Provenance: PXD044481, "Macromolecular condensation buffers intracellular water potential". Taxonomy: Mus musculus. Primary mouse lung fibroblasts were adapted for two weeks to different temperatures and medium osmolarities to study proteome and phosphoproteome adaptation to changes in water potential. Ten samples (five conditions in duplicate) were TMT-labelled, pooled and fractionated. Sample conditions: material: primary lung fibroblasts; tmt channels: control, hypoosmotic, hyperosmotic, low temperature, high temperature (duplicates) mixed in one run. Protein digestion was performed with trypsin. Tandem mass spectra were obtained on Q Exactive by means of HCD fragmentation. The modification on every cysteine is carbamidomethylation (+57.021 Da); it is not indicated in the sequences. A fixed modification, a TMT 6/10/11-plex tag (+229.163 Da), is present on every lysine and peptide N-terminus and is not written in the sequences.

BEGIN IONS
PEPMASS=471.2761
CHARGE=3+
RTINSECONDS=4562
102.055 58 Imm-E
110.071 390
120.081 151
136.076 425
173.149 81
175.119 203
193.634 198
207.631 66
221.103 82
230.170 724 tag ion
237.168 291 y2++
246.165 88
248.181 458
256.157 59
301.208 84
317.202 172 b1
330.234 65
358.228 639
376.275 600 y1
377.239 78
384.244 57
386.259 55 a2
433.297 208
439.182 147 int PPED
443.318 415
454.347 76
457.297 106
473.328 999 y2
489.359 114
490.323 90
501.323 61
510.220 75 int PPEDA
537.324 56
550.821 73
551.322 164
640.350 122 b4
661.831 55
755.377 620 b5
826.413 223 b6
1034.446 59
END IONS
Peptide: SPPEDAIPK
How sure: 99%
Theoretical neutral mass: 1410.8124 Da
Explained intensity: 47%
Cleavages seen: 6 of 8
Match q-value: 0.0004
Source protein: Regulator of chromosome condensation (Rcc1, Q8VE37)
Species: Mus musculus
Precursor neutral mass: 1410.806 Da
Order not shown by the fragments: P2-E4